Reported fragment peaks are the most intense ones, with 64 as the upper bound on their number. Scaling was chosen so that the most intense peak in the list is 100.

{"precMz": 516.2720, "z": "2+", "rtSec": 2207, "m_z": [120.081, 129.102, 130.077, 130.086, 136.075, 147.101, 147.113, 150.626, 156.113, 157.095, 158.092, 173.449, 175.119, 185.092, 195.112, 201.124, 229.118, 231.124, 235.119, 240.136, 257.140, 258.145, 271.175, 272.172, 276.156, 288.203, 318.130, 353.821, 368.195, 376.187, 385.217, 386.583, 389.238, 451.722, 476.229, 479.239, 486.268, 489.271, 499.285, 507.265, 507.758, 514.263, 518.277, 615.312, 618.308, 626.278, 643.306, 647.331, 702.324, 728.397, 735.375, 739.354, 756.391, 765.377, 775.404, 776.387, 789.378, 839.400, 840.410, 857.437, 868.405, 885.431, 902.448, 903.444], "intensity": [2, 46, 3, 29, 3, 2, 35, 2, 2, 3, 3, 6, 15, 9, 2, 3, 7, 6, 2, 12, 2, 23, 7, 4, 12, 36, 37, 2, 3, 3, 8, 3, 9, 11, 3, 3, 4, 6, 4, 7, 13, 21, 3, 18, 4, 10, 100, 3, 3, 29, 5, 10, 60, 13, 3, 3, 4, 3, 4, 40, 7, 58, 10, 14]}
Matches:
1. RVEEELEK - 0.80
2. anything else - 0.20
Ions assigned: 129.10 = y1-H2O, 130.09 = y1-NH3, 147.11 = y1, 201.12 = internal VE-CO, 229.12 = internal VE, 258.15 = y2-H2O, 276.16 = y2, 368.20 = b3-NH3, 385.22 = b3, 389.24 = y3, 486.27 = a4, 507.27 = precursor-H2O^2, 507.76 = precursor-NH3^2, 514.26 = b4, 518.28 = y4, 615.31 = a5, 626.28 = b5-NH3, 643.31 = b5, 647.33 = y5, 728.40 = a6, 756.39 = b6, 857.44 = a7, 868.41 = b7-NH3, 885.43 = b7

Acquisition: The specimen is from Homo sapiens. Sample conditions: strain: HEK293T; material: cells; genotype: 3x-FLAG-viperin overexpression; treatment: anti-FLAG pull-down; extract: anti-FLAG immunoprecipitation. Peptides were produced with trypsin as the protease. The measurements used Orbitrap Fusion as the mass spectrometer and HCD for fragmentation.